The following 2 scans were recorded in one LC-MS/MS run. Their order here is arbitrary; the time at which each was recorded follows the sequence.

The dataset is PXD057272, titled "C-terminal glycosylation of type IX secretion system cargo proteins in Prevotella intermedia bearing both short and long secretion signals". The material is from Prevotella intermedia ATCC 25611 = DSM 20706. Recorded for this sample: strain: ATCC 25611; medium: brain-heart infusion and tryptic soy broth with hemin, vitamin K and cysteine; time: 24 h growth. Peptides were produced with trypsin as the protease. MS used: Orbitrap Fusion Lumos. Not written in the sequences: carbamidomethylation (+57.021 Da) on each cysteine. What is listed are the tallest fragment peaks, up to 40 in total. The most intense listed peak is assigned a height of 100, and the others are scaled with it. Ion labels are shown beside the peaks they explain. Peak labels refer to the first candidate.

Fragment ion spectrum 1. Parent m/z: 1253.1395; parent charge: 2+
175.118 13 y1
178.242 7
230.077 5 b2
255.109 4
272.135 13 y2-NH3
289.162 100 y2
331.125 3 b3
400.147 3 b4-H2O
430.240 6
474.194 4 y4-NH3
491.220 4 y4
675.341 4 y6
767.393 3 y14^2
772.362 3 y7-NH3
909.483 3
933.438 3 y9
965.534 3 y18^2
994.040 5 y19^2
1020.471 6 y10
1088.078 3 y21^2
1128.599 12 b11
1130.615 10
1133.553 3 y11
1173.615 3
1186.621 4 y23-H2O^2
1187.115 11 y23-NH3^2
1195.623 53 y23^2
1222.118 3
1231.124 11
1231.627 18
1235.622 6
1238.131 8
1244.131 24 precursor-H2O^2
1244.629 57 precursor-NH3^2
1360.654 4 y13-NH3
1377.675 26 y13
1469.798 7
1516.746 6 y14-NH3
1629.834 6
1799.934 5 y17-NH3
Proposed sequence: DNTSTGLGLLRPFLSGSNALSDNR
ID confidence: 0.99
Competing matches: n/a
Recorded at 51.7 min

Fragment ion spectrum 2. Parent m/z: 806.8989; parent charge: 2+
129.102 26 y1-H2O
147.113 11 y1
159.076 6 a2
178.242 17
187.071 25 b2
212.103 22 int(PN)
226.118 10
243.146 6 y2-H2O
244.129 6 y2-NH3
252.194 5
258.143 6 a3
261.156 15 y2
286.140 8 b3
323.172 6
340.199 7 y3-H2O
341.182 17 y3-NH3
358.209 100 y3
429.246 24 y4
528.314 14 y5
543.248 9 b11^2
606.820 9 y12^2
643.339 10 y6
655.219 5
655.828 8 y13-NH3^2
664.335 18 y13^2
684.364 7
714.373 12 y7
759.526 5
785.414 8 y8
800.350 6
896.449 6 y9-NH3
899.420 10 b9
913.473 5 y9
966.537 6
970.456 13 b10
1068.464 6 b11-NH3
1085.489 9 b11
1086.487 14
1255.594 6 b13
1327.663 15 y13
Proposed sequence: DAVN(deam)GNKQAADVAPNK
ID confidence: 0.95
Competing matches: n/a
Recorded at 21.1 min